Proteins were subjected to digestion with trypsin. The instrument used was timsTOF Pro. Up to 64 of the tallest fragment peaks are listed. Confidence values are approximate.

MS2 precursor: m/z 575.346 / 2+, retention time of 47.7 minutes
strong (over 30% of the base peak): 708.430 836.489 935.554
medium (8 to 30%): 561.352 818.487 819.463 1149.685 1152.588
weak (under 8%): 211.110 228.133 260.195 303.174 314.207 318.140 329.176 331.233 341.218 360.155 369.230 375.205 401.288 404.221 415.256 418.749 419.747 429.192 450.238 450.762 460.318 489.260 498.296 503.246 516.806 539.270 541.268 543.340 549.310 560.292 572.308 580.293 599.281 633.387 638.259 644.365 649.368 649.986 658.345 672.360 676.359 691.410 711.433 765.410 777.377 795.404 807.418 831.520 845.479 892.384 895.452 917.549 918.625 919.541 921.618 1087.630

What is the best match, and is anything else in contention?
TLVQFTSLLK [99%]

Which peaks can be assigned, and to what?
228.133: VQ internal | 260.195: y2 | 314.207: b3 | 341.218: LVQ internal | 375.205: VQF internal | 415.256: TSLL internal | 418.749: y7++ | 460.318: y4 | 543.340: y5-H2O | 561.352: y5 | 572.308: b5-NH3 | 672.360: b6-H2O | 691.410: y6-NH3 | 708.430: y6 | 818.487: y7-H2O | 819.463: y7-NH3 | 836.489: y7 | 917.549: y8-H2O | 935.554: y8 | 1149.685: precursor

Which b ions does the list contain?
b3.

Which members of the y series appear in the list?
y2, y4, y5, y6, y7 and y8.

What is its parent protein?
KAP P-loop domain protein (Fjoh_3630, A5FDT3), residues 544 to 553.

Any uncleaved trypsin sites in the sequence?
Missed cleavages: none.